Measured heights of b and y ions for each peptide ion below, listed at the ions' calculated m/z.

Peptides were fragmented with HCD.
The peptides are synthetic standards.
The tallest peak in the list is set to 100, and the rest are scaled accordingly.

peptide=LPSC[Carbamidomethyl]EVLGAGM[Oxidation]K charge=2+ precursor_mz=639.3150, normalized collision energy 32
147.1128 10 y1
211.1441 18 b2
294.1482 5 y2
298.1761 7 b3
351.1697 13 y3
422.2068 5 y4
458.2068 2 b4
479.2282 34 y5
490.7306 5 y9^2
534.2466 2 y10^2
582.7730 100 y11^2
587.2494 6 b5
592.3123 29 y6
686.3178 14 b6
691.3807 16 y7
799.4019 3 b7
820.4233 15 y8
856.4233 2 b8
927.4604 2 b9
980.4540 19 y9
984.4819 3 b10
1067.4860 40 y10
1164.5387 9 y11

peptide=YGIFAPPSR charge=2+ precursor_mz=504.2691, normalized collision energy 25
175.1190 2 y1
221.0921 21 b2
228.6319 5 y4^2
334.1761 26 b3
337.6847 3 y6^2
359.2037 4 y3
394.2267 5 y7^2
456.2565 100 y4
481.2445 5 b4
527.2936 56 y5
552.2817 9 b5
674.3621 93 y6
787.4461 5 y7
844.4676 11 y8

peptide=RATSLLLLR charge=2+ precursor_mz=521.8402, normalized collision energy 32
175.1190 100 y1
288.2030 5 y2
378.2423 4 b7^2
401.2871 5 y3
434.7844 3 b8^2
529.3093 23 b5
627.4552 6 y5
642.3933 57 b6
714.4872 9 y6
755.4774 70 b7
815.5349 27 y7
868.5615 65 b8
886.5720 54 y8

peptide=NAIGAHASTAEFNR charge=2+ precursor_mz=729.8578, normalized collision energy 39
175.1190 38 y1
186.0873 80 b2
289.1619 6 y2
299.1714 23 b3
356.1928 11 b4
427.2299 3 b5
436.2303 27 y3
516.7465 25 y9^2
552.2651 2 y10^2
564.2889 7 b6
565.2729 9 y4
580.7758 6 y11^2
585.7805 3 b12^2
635.3260 4 b7
636.3100 16 y5
637.3178 6 y12^2
672.8364 2 y13^2
737.3577 19 y6
824.3897 77 y7
894.4428 1 b10
895.4268 100 y8
1023.4854 2 b11
1032.4857 34 y9
1103.5228 11 y10
1160.5443 54 y11
1170.5538 5 b12
1273.6284 7 y12

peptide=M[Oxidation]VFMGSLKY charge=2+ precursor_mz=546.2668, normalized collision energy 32
182.0812 21 y1
247.1111 54 b2
310.1761 63 y2
394.1795 70 b3
423.2602 10 y3
510.2922 8 y4
525.2200 3 b4
567.3137 48 y5
582.2415 3 b5
669.2735 5 b6
698.3542 45 y6
782.3575 1 b7
845.4226 100 y7
944.4910 11 y8

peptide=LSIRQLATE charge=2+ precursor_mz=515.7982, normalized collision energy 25
148.0604 45 y1
201.1234 10 b2
249.1081 100 y2
320.1452 13 y3
356.2292 4 b6^2
391.7478 11 b7^2
442.2716 20 b8^2
470.3085 5 b4
598.3671 7 b5
711.4512 30 b6
717.3890 6 y6
782.4883 85 b7
830.4730 9 y7
883.5359 26 b8
917.5051 8 y8

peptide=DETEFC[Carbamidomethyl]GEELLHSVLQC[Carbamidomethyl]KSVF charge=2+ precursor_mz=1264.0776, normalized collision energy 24
346.1245 2 b3
475.1671 7 b4
480.2816 13 y4
622.2355 5 b5
640.3123 21 y5
768.3709 18 y6
782.2662 5 b6
881.4550 18 y7
944.4251 5 b16^2
953.4635 10 y16^2
968.3302 3 b8
980.5234 4 y8
1024.4404 6 b17^2
1026.9977 19 y17^2
1067.5554 14 y9
1088.4879 18 b18^2
1091.5190 8 y18^2
1097.3728 7 b9
1132.0039 40 b19^2
1142.0428 21 y19^2
1181.5381 100 b20^2
1204.6143 14 y10
1206.5641 16 y20^2
1210.4569 5 b10
1317.6984 5 y11
1323.5409 3 b11
1430.7825 3 y12
1460.5999 4 b12